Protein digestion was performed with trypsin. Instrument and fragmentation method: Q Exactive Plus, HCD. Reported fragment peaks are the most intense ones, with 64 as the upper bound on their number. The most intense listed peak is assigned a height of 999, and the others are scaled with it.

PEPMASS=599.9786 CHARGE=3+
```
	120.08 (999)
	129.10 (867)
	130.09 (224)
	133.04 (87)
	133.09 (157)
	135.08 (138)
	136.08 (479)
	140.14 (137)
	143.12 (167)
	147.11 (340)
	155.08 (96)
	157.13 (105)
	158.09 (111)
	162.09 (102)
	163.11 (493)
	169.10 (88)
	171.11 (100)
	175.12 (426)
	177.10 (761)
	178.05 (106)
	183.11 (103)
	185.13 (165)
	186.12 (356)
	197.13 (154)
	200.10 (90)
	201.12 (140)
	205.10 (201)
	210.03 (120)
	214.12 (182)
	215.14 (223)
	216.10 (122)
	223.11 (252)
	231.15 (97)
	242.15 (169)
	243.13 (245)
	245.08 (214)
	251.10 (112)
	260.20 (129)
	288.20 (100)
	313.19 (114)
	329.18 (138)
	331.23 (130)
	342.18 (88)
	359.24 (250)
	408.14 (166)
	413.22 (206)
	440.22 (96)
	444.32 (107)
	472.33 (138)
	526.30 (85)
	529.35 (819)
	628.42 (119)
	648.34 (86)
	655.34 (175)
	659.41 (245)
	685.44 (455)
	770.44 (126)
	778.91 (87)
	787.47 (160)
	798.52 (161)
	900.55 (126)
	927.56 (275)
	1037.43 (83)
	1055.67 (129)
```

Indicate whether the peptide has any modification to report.
None.

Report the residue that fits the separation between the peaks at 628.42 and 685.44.
For a gap of 57.02, the match is glycine (G), with residue mass 57.02.

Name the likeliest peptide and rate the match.
GFDEYMKELGVGIALR, probability 99%

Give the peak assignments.
120.08 is Imm-F, 136.08 is Imm-Y, 158.09 is y1-NH3+, 175.12 is y1+, 177.10 is a2+, 205.10 is b2+, 242.15 is GIA internal, 288.20 is y2+, 359.24 is y3+, 408.14 is DEY internal, 472.33 is y4+, 529.35 is y5+, 628.42 is y6+, 685.44 is y7+, 798.52 is y8+, 927.56 is y9+, 1055.67 is y10+
Apparently also in the isolation window: NVQALEIELQSQLALK (3+), giving 147.11 is y1+, 214.12 is b2+, 260.20 is y2+, 331.23 is y3+, 342.18 is b3+, 413.22 is b4+, 444.32 is y4+, 526.30 is b5+, 655.34 is b6+, 659.41 is y6+, 787.47 is y7+, 900.55 is y8+